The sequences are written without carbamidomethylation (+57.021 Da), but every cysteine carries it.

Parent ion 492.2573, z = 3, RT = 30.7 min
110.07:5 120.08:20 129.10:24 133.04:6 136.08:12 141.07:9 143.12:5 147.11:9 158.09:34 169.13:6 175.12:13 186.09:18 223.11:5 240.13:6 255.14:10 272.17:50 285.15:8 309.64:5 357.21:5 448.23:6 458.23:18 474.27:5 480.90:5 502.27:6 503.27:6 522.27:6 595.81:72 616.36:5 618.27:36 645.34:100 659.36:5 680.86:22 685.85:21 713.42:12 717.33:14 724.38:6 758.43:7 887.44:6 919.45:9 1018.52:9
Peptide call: NAVFRAVVCGEPR
Estimated confidence: 99%
Chemical formula: C63H103N21O18S
Calculated mass: 1473.7511 Da
Matched intensity: 72%
Precursor neutral mass: 1473.750 Da
Stretches of unproven order: G10-E11
Explained peaks:
* 120.08 = imm. F
* 133.04 = imm. C(cam)
* 158.09 = a2+
* 175.12 = y1+
* 186.09 = b2+
* 255.14 = y2-NH3+
* 272.17 = y2+
* 285.15 = b3+
* 309.64 = y5++
* 458.23 = y4+
* 522.27 = y9++
* 595.81 = y10++
* 618.27 = y5+
* 645.34 = y11++
* 659.36 = b6+
* 680.86 = y12++
* 717.33 = y6+
* 758.43 = b7+
* 887.44 = y8+

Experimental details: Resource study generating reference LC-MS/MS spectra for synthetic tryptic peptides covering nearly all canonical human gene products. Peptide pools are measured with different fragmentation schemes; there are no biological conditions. Fragmentation was carried out by HCD. Sample: chemically synthesised peptides.